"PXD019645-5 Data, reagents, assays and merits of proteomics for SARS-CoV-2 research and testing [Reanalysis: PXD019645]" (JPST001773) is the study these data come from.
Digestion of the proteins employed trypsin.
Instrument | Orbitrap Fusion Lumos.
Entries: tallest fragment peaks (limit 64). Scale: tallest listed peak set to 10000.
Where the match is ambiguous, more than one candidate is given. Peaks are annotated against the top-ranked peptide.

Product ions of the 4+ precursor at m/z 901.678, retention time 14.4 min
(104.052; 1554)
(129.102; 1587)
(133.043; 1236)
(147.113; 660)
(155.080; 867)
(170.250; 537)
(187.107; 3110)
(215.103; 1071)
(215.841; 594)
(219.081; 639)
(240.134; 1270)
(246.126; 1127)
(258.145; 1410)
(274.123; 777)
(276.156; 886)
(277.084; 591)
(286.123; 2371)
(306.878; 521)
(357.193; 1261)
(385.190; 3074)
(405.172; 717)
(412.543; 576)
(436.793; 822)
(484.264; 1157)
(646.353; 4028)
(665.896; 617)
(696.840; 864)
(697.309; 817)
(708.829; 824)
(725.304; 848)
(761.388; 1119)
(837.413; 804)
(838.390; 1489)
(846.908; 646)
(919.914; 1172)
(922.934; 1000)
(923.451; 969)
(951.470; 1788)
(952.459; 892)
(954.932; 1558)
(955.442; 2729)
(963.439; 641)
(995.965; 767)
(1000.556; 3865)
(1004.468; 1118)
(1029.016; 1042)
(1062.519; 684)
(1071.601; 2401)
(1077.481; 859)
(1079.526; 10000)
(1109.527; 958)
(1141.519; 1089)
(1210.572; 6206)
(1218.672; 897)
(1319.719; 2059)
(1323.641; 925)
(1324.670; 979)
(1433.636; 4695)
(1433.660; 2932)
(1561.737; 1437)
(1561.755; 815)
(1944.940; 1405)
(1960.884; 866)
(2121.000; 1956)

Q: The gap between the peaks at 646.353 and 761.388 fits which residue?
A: The residue matching the gap of 115.035 is aspartate (D), residue mass 115.027.

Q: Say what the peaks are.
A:
ion	m/z
imm(M)	104.05
y1-H2O	129.10
imm(C(cam))	133.04
y1	147.11
a2	187.11
b2	215.10
internal AM[Oxidation]	219.08
internal LC[Carbamidomethyl]-CO	246.13
y2-H2O	258.15
internal LC[Carbamidomethyl]	274.12
y2	276.16
internal M[Oxidation]E	277.08
y5	646.35
a6	697.31
b6	725.30
y6	761.39
b7	838.39
y17-CH4SO++	922.93
b8	951.47
y17++	954.93
y17++ M+1	955.44
y8	963.44
y18-NH3++	995.97
y18++	1004.47
y9	1077.48
b9	1079.53
b10	1210.57
b11	1323.64
y13	1433.66
y14	1561.74
y19	2121.00

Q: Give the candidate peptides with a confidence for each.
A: DVMQNHLLQMLC[Carbamidomethyl]LVAM[Oxidation]EKPASTNSDDVRDEK
Confidence: 99%